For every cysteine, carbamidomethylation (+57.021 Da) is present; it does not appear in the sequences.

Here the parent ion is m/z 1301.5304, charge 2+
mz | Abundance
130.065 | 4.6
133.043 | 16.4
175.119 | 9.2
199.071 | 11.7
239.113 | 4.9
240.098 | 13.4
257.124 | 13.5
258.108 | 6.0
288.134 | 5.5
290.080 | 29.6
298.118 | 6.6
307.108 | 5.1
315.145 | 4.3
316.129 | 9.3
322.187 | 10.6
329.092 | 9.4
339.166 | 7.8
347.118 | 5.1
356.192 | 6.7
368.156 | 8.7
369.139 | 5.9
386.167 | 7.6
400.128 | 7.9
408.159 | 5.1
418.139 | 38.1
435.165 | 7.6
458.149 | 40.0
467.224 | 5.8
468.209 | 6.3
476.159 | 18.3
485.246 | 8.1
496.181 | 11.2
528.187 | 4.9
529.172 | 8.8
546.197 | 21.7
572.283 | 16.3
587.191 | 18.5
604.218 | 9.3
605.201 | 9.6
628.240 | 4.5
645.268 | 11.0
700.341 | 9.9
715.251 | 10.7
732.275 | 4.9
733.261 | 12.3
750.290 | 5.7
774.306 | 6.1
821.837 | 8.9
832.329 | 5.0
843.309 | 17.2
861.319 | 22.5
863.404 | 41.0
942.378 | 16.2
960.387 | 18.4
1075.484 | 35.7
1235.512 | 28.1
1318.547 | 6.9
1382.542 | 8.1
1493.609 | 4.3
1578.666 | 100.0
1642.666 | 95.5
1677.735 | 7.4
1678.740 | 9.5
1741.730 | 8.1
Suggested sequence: EWCEQQVPYM(ox)CPDYQSYFR
How sure: high, 99%
Close rivals: nothing close
Mods: oxidation on M10
Chemical formula: C115H156N28O36S3
Theoretical neutral mass: 2601.0399 Da
Intensity explained: 85%
Cleavages seen: 15 of 18
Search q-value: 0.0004
Protein match: Keratin, type I cuticular Ha5 (KRT35, Q92764)
Protein's organism: Homo sapiens
Measured neutral mass: 2601.046 Da
Order not fixed by the main ion series: E1-W2, P8-Y9, P12-D13
Ion assignments: imm(C(cam)) = 133.043, y1 = 175.119, int. EQ-H2O = 240.098, int. QQ = 257.124, int. EQ = 258.108, a2 = 288.134, int. CE = 290.080, b2-H2O = 298.118, b2 = 316.129, y2 = 322.187, int. WC = 347.118, int. QQV = 356.192, int. EQQ-H2O = 368.156, int. EQQ = 386.167, int. CEQ-H2O = 400.128, int. PYM(ox) = 408.159, int. CEQ = 418.139, b3-H2O = 458.149, b3 = 476.159, y3 = 485.246, int. CEQQ = 546.197, y4 = 572.283, b4-H2O = 587.191, int. WCEQ = 604.218, b4 = 605.201, y5 = 700.341, b5-H2O = 715.251, b5 = 733.261, y12++ = 821.837, b6-H2O = 843.309, b6 = 861.319, y6 = 863.404, b7-H2O = 942.378, b7 = 960.387, y8 = 1075.484, y9 = 1235.512, y10-CH4SO = 1318.547, y10 = 1382.542, y12-CH4SO = 1578.666, y12 = 1642.666, y13-CH4SO = 1677.735, y13-CH4SO isotope = 1678.740, y13 = 1741.730

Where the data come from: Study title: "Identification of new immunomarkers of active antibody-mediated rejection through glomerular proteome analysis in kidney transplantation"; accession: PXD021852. Species of origin: Homo sapiens. Recorded for this sample: material: laser-microdissected glomeruli from FFPE kidney allograft biopsy. The protease here was trypsin. MS instrument: Orbitrap Fusion Lumos.